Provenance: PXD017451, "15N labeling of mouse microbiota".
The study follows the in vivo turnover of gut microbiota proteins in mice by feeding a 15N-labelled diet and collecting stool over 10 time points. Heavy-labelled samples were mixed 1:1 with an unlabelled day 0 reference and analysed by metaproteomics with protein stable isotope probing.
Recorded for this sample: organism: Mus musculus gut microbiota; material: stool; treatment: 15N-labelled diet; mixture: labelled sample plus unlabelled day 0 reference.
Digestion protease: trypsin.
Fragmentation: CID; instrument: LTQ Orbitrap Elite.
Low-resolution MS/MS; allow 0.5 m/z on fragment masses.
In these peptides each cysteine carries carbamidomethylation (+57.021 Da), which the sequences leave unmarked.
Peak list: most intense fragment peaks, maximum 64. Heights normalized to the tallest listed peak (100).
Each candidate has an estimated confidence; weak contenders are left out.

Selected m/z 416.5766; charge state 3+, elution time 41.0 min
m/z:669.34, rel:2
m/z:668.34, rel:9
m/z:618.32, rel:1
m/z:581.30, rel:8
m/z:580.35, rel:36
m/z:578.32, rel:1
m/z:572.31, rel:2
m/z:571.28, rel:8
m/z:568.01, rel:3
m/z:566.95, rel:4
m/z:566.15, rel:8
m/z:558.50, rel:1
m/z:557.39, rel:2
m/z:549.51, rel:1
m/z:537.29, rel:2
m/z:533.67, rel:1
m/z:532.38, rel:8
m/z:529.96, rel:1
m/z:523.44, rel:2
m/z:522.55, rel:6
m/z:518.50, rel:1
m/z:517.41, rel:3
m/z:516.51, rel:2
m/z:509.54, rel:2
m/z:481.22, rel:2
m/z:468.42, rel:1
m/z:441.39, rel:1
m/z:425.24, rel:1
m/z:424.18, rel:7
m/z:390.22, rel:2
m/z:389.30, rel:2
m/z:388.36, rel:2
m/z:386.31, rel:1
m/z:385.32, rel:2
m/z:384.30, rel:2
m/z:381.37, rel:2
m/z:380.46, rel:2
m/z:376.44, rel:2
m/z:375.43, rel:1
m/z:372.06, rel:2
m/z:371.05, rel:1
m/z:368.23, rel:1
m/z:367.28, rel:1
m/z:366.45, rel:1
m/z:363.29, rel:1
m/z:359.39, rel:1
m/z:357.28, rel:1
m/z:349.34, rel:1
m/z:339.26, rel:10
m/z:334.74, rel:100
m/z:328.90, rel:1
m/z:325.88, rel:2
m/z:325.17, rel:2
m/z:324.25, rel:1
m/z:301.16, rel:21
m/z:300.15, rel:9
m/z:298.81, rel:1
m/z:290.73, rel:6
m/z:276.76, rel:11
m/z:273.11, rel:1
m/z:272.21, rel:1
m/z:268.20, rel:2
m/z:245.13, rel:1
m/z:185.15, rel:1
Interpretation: LAKPAVPFGGKY [0.99]
Mods: none
Molecular formula: C61H94N14O14
Monoisotopic mass: 1246.7074 Da
Share of listed intensity explained: 60%
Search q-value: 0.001
Precursor neutral mass: 1246.708 Da
Peak identities:
- y(6)++, 334.74
- b(6), 580.35
- b(7)++, 339.26
- y(6), 668.34
- y(5), 571.28
- y(10)++, 532.38
- b(6) isotope, 581.30
- y(4), 424.18
- b(6)++, 290.73
- y(7)++, 384.30
- y(6) isotope, 669.34
- y(5) isotope, 572.31
- y(4) isotope, 425.24